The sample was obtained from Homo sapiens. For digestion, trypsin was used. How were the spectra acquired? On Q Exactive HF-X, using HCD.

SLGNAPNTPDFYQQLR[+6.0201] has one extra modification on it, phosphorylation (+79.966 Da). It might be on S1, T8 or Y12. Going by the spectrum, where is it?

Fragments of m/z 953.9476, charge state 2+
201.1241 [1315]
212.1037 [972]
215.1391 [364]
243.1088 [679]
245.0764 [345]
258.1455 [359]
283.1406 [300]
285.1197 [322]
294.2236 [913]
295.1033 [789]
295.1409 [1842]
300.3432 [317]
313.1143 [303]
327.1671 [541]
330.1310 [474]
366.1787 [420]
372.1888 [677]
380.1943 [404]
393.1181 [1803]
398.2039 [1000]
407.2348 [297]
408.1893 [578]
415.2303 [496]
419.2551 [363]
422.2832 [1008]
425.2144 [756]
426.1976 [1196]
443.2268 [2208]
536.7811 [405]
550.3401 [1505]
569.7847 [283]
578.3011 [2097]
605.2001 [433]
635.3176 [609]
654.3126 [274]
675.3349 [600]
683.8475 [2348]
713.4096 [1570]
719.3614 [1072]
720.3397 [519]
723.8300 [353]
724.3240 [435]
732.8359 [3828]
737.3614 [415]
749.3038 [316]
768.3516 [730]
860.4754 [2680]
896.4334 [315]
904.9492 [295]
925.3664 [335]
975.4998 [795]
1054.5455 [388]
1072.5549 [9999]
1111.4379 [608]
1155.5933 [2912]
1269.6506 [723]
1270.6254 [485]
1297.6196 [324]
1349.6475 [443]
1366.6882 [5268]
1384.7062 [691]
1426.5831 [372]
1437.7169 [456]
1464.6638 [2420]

The modification resides on T8; written in full, SLGNAPNT[+79.9663]PDFYQQLR[+6.0201]. y5 at 713.4096, y6 at 860.4754 and y8 at 1072.5549 can be explained by T8 but not by Y12. b5 at 443.2268, y11^2 at 732.8359 and y11 at 1464.6638 will fit T8 but will not fit S1.

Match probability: 0.99
Explained peaks: 1072.5549 is y8, 1366.6882 is y11-H3PO4, 732.8359 is y11^2, 1155.5933 is y9-H3PO4, 860.4754 is y6, 1464.6638 is y11, 683.8475 is y11-H3PO4^2, 443.2268 is b5, 578.3011 is y9-H3PO4^2, 393.1181 is PNT[+79.9663] internal, 713.4096 is y5, 550.3401 is y4, 201.1241 is b2, 426.1976 is b5-NH3, 719.3614 is y12-H3PO4^2, 422.2832 is y3, 212.1037 is PN internal, 294.2236 is y2, 975.4998 is y7, 425.2144 is b5-H2O, 768.3516 is y12^2, 243.1088 is GNA internal, 372.1888 is b4, 635.3176 is y10-H3PO4^2, 415.2303 is a5, 1437.7169 is y12-H3PO4, 724.3240 is y11-NH3^2, 605.2001 is PNT[+79.9663]PD internal, 737.3614 is b8-H3PO4, 536.7811 is y8^2, 1054.5455 is y8-H2O, 258.1455 is b3, 723.8300 is y11-H2O^2, 283.1406 is NAP internal, 904.9492 is prec-H3PO4^2